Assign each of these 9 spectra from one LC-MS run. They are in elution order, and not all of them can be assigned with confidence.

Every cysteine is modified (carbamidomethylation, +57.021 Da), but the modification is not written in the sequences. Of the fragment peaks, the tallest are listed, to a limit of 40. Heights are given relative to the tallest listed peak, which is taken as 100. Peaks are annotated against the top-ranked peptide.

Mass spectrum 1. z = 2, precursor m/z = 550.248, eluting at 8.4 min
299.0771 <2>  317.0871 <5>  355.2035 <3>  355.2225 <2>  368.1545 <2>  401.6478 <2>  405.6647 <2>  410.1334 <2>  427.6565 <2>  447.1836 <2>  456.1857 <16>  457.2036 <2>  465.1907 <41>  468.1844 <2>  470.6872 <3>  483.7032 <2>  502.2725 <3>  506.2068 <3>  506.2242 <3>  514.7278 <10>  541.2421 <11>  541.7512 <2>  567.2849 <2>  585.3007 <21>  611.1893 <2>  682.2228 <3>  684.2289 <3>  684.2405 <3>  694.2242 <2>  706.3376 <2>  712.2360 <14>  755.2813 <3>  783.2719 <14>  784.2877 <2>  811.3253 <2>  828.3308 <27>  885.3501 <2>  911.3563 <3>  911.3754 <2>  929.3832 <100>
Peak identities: 355.2035 y3 +HAK, 585.3007 y5 +TE, 828.3308 y6 +Y[Phospho], 929.3832 y7 +T, 465.1907 y7 2+, 514.7278 y8 2+ +V, 567.2849 y5-H2O, 405.6647 y6-H2O 2+, 911.3563 y7-H2O, 456.1857 y7-H2O 2+, 506.2068 y8-NH3 2+, 468.1844 b8-H2O 2+, 541.2421 parent-H2O 2+, 368.1545 int(TEH), 611.1893 int(Y[Phospho]TEH)
Suggested sequence: AVTY[Phospho]TEHAK
P(correct): 0.99
Modifications: phosphorylation on Y4
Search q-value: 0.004

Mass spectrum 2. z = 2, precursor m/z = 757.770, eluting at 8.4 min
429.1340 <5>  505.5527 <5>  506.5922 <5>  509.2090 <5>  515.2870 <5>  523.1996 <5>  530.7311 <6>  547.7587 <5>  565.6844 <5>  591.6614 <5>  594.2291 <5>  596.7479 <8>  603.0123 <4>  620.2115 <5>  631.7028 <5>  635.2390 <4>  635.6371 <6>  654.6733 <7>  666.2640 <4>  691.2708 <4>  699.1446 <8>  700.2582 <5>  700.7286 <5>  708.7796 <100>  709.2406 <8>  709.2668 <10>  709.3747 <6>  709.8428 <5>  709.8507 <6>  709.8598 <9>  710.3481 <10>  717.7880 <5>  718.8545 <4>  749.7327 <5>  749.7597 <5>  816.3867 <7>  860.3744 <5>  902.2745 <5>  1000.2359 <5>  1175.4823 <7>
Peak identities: 515.2870 y4, 816.3867 y7 +GED, 530.7311 y9 2+ +ED, 1175.4823 y10 +D, 700.2582 y12 2+ +S[Phospho]G, 699.1446 b6, 1000.2359 b9 +GED, 902.2745 b9-H3PO4, 708.7796 parent-H3PO4 2+
Suggested sequence: DS[Phospho]GDEDGEDPDKR
P(correct): 0.30

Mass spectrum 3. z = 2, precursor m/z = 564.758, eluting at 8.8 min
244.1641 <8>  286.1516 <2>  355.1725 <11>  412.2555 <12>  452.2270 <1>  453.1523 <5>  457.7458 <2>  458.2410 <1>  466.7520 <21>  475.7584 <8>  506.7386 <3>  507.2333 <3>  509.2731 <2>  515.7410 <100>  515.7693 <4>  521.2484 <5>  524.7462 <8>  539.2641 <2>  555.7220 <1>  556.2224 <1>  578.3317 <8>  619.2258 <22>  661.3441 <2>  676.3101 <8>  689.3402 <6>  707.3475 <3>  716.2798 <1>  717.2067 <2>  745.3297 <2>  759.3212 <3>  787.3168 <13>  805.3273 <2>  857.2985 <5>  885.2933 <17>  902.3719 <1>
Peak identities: 244.1641 y2 +PK, 412.2555 y4 +AP, 676.3101 y6 +PS[Phospho], 578.3317 y6-H3PO4, 515.7693 parent-H3PO4 2+
Suggested sequence: PEEPPS[Phospho]APPK
P(correct): 0.35

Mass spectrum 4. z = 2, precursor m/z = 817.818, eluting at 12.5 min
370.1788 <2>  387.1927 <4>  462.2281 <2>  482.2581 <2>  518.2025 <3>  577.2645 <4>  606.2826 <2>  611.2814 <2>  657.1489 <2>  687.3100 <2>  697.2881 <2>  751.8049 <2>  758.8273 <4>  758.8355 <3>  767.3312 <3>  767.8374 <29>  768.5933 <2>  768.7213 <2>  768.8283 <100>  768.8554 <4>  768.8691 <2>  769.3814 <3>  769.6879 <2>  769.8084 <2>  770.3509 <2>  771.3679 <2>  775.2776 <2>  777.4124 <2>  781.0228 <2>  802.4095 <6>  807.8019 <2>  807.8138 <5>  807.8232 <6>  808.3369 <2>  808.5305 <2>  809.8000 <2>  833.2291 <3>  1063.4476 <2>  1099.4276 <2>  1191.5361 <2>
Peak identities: none made
Suggested sequence: unidentified

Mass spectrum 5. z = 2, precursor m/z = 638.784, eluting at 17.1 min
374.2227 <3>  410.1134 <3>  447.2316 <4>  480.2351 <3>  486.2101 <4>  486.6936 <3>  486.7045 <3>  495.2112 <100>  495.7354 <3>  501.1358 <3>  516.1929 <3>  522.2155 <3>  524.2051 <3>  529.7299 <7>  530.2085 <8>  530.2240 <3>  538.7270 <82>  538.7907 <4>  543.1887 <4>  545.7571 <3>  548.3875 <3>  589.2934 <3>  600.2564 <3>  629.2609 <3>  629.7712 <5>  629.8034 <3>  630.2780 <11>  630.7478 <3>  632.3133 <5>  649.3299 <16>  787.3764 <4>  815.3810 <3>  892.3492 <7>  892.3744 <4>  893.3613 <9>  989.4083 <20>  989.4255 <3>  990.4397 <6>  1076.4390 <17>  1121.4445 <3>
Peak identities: 447.2316 y4, 649.3299 y6 +TT, 892.3492 y7 +Y[Phospho], 989.4083 y8 +P, 495.2112 y8 2+, 1076.4390 y9 +S, 538.7270 y9 2+, 486.2101 y8-H2O 2+, 486.6936 y8-NH3 2+, 530.2085 y9-NH3 2+, 629.7712 parent-H2O 2+, 630.2780 parent-NH3 2+, 543.1887 int(PY[Phospho]TT)
Suggested sequence: SLSPY[Phospho]TTSANR
P(correct): 0.98
Modifications: phosphorylation on Y5

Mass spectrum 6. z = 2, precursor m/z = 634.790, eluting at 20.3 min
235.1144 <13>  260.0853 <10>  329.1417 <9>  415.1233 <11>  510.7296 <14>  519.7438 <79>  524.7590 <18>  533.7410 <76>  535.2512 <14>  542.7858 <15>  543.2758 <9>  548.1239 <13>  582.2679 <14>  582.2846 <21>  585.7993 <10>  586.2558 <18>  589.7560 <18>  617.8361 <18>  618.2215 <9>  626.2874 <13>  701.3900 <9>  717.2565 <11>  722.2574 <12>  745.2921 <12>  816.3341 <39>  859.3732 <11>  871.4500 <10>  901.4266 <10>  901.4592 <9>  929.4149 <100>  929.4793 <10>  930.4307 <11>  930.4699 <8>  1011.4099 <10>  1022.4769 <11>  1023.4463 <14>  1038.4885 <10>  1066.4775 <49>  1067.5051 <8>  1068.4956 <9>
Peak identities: 1011.4099 y8, 717.2565 b5, 816.3341 b6 +V, 929.4149 b7 +L, 1066.4775 b8 +H, 533.7410 b8 2+, 582.2679 b9 2+ +P, 901.4266 a7, 585.7993 parent-H3PO4 2+
Suggested sequence: TRDY[Phospho]TVLHPS
P(correct): 0.99
Modifications: phosphorylation on Y4
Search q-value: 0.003

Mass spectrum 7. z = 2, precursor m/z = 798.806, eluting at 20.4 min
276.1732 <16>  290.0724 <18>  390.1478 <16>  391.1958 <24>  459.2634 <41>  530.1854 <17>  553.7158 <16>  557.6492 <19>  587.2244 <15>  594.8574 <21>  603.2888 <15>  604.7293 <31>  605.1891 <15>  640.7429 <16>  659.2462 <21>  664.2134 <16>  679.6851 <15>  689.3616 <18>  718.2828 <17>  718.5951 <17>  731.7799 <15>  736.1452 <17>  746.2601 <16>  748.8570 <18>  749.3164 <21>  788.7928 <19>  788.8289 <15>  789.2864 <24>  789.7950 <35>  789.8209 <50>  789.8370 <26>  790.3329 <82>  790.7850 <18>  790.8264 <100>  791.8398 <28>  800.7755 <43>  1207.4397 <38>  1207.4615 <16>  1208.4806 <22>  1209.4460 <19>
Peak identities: 459.2634 y4, 689.3616 y6 +ET, 1207.4397 y9 +CDY[Phospho], 718.2828 y11 2+ +EV, 664.2134 b5, 749.3164 parent-H3PO4 2+, 789.2864 parent-H2O 2+, 789.7950 parent-NH3 2+
Suggested sequence: CEVCDY[Phospho]ETNVAR picked at isotope +1
P(correct): 0.45

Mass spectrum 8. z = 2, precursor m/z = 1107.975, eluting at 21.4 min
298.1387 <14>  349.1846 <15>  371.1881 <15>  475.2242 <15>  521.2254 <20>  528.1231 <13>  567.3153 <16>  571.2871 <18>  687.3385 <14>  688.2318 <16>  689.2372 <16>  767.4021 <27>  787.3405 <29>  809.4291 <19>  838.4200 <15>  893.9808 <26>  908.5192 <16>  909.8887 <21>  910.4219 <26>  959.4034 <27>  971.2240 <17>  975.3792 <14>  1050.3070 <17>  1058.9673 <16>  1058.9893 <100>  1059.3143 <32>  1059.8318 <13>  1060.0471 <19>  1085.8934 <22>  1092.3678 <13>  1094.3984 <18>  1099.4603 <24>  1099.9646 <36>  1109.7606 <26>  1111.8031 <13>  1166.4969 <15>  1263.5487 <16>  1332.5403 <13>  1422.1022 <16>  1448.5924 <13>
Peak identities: 349.1846 y3 +SSR, 521.2254 y5 +GD, 1092.3678 y10, 959.4034 y19 2+, 298.1387 b3 +PAE, 767.4021 b8, 1166.4969 y12-H3PO4, 1263.5487 y13-H3PO4, 910.4219 y19-H3PO4 2+, 1058.9893 parent-H3PO4 2+, 1099.4603 parent-NH3 2+, 371.1881 int(PTAT), 1099.9646 parent-NH3 2+ iso1
Suggested sequence: PAETPVATSPTATDS[Phospho]TSGDSSR
P(correct): 0.30
Alternatives: PAETPVATSPTATDSTS[Phospho]GDSSR (prob. 0.25); PAETPVATSPTAT[Phospho]DSTSGDSSR (prob. 0.05); PAETPVATSPTATDST[Phospho]SGDSSR (prob. 0.05)
The site of the modification is ambiguous.

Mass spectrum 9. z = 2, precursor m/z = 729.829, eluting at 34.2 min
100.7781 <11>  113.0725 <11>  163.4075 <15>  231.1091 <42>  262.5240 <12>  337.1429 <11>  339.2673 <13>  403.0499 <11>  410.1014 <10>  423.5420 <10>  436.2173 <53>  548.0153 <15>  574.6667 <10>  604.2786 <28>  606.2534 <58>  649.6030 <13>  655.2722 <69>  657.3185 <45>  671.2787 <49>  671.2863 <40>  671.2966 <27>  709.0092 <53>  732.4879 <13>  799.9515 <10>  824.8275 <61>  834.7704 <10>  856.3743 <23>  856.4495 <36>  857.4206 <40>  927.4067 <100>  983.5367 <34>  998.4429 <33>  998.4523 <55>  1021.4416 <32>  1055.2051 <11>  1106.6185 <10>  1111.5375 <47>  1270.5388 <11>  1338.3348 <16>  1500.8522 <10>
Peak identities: 671.2863 y5, 856.3743 y7 +AN, 927.4067 y8 +A, 998.4429 y9 +A, 1111.5375 y10 +L
Suggested sequence: CSVLAAANPVY[Phospho]GR picked at isotope +1
P(correct): 0.60

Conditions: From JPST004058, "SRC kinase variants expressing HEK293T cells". organism=Homo sapiens. Experimental condition: strain: HEK293T; material: cell lysate; extract: TiO2 phosphopeptide enrichment. Cleavage enzyme: trypsin.